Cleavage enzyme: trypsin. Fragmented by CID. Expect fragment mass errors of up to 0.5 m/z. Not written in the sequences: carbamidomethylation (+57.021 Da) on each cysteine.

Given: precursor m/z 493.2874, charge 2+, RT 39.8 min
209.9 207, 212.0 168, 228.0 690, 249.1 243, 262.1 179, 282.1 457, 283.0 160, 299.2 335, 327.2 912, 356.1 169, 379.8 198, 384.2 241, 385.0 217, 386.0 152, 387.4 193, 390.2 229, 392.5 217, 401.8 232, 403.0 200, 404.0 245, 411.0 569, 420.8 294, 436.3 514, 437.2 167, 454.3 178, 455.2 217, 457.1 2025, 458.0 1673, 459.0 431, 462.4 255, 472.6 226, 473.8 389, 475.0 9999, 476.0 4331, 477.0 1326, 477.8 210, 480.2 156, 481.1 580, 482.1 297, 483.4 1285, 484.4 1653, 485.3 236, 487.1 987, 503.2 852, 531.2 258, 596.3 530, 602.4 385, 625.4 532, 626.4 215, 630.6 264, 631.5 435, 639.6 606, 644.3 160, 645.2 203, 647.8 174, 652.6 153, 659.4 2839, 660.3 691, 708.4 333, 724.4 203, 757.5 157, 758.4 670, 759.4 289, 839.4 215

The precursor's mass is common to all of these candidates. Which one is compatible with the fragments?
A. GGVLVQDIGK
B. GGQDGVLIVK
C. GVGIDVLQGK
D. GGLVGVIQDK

Pick D, GGLVGVIQDK. Matched b and y ion counts: 4 for A, 3 for B, 3 for C and 15 for D.

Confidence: near certain
Marked peaks: 659.4: y6; 484.4: precursor-H2O++; 483.4: b6; 327.2: b4; 503.2: y4; 660.3: y6 isotope; 228.0: b3; 758.4: y7; 596.3: b7; 602.4: y5; 299.2: a4; 759.4: y7 isotope; 384.2: b5; 390.2: y3; 455.2: a6; 839.4: b9; 724.4: b8; 262.1: y2